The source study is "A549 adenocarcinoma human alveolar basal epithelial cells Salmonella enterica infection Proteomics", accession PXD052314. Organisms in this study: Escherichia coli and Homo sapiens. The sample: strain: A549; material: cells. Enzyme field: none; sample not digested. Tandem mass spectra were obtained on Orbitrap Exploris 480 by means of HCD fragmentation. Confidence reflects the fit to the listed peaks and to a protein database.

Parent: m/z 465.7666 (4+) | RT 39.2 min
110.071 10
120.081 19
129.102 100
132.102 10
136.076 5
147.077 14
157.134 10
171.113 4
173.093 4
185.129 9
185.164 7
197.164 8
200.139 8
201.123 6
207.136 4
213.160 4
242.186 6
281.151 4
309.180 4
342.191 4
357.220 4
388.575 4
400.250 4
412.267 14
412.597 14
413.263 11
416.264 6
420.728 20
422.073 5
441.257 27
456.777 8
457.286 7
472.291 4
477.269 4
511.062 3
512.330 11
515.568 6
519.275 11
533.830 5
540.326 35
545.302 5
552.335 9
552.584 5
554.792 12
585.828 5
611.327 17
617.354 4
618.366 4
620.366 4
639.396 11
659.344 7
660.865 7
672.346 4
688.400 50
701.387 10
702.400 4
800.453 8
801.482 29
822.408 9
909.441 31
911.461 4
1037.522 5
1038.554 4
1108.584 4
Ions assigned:
ion	m/z
y1	132.102
Imm-Y	136.076
b3	342.191
b8^2+	412.267
a4	413.263
y3	416.264
b4	441.257
a5	512.330
y8^2+	519.275
b5	540.326
y4	545.302
y9^2+	554.792
y10^2+	611.327
b6	639.396
y5	659.344
y11^2+	660.865
y12-18^2+	701.387
y6	822.408
y7	909.441
y8	1037.522
y9	1108.584
Call: QRGVVVLAKSYNEQRI
Confidence in the match: 0.99
Competing matches: -
PTMs: none | Elemental formula: C81H138N26O24 | Calculated mass: 1859.0377 Da | Precursor error: -0.2 ppm | Intensity explained: 37% | Bond coverage: 12 of 15 | Neutral mass: 1859.037 Da | Order not fixed by the main ion series: Q1-G3, Q14-R15